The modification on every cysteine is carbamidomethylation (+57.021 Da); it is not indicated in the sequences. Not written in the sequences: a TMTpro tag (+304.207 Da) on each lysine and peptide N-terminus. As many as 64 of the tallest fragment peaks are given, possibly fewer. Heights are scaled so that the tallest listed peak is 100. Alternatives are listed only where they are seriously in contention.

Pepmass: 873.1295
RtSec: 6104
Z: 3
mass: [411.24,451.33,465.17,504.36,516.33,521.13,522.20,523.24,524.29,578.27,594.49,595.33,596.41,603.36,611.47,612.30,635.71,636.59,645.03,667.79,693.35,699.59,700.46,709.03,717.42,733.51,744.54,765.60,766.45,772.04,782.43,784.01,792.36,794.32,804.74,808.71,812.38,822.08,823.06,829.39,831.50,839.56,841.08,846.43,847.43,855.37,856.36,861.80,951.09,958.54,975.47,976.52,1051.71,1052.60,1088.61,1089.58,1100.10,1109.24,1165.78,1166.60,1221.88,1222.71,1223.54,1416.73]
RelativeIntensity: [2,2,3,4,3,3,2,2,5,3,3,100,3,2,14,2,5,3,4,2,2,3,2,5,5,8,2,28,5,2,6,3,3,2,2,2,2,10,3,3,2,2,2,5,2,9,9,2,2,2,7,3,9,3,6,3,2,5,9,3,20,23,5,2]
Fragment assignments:
516.33,y4
603.36,y5
717.42,y6
846.43,y7
975.47,y8
733.51,b4
1416.73,b10
709.03,b10++
822.08,b12++
951.09,b14++
1051.71,b16++
1109.24,b17++
1165.78,b18++
1221.88,b19++
829.39,y7-NH3
765.60,y13++ or b11++
847.43,y7 isotope
976.52,y8 isotope
Match: AM[+15.9949]PLPEEVTQILEENSDLIR [90%]
PTMs: oxidation on M2; Molecular formula: C107[13C]7H190N26[15N]2O39S; Calculated mass: 2616.3641 Da; Bond coverage: 10 of 19; From protein: Elongation factor-like GTPase 1 (EFL1, Q7Z2Z2); Location: 755-774; Organism: Homo sapiens; Residues whose order the peaks leave open: A1-L4, P5-Q10

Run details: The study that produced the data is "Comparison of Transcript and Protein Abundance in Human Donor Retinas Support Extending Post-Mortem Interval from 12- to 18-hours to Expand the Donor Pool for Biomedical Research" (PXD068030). Material from Homo sapiens was analysed. Sample conditions: material: retina (macular punch inferior to fovea); mixed in multiplex: post-mortem interval 12 h and 18 h, 7 donors; fraction: high pH fraction 22% acetonitrile. Proteolysis: trypsin. Mass spectrometer: Orbitrap Eclipse. Fragmentation method: CID. Fragments were measured at unit resolution, so match them within 0.5 m/z.